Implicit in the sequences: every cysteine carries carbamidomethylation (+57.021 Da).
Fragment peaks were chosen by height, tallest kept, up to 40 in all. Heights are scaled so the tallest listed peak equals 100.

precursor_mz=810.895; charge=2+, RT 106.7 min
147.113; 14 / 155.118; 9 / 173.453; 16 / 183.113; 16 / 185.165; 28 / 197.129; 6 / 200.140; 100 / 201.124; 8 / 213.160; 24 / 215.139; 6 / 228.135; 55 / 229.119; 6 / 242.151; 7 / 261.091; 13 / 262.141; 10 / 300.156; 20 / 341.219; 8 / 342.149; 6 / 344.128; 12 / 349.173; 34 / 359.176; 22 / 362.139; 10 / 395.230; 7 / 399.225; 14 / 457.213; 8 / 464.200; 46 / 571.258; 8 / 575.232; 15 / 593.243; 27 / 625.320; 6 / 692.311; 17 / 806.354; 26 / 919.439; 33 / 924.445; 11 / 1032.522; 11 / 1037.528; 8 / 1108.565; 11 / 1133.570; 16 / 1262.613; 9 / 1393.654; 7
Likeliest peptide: NLMETILNVEN(deam)SDK (almost certain)
Formula: C67H113N17O27S | Bonds covered: 12 of 13 | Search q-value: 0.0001 | Source protein: Glucose-6-phosphate isomerase (pgi, Q8RHH5) | Position in protein: 321-334
Peak annotations:
147.113; 14 "y1" / 155.118; 9 "?" / 173.453; 16 "?" / 183.113; 16 "?" / 185.165; 28 "?" / 197.129; 6 "int. TI-H2O" / 200.140; 100 "a2" / 201.124; 8 "int. VE-CO" / 213.160; 24 "?" / 215.139; 6 "int. TI" / 228.135; 55 "b2" / 229.119; 6 "int. VE" / 242.151; 7 "?" / 261.091; 13 "int. ME" / 262.141; 10 "y2" / 300.156; 20 "?" / 341.219; 8 "int. ILN" / 342.149; 6 "b3-NH3" / 344.128; 12 "int. MET-H2O" / 349.173; 34 "y3" / 359.176; 22 "b3" / 362.139; 10 "int. MET" / 395.230; 7 "?" / 399.225; 14 "?" / 457.213; 8 "?" / 464.200; 46 "y4" / 571.258; 8 "b5-H2O" / 575.232; 15 "y5-H2O" / 593.243; 27 "y5" / 625.320; 6 "?" / 692.311; 17 "y6" / 806.354; 26 "y7" / 919.439; 33 "y8" / 924.445; 11 "?" / 1032.522; 11 "y9" / 1037.528; 8 "?" / 1108.565; 11 "?" / 1133.570; 16 "y10" / 1262.613; 9 "y11" / 1393.654; 7 "y12"

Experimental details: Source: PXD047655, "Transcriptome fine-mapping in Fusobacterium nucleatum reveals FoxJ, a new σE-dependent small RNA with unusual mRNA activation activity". The sample derives from Fusobacterium nucleatum subsp. nucleatum ATCC 23726. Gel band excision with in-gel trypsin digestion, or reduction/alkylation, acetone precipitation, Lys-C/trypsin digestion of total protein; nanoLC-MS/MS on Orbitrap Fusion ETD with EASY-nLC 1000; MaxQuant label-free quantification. Experimental condition: strain: ATCC 23726; material: cells; genome: NZ_CP028109.1. The sample was digested using trypsin. Instrument: Orbitrap Fusion (fragmentation by HCD).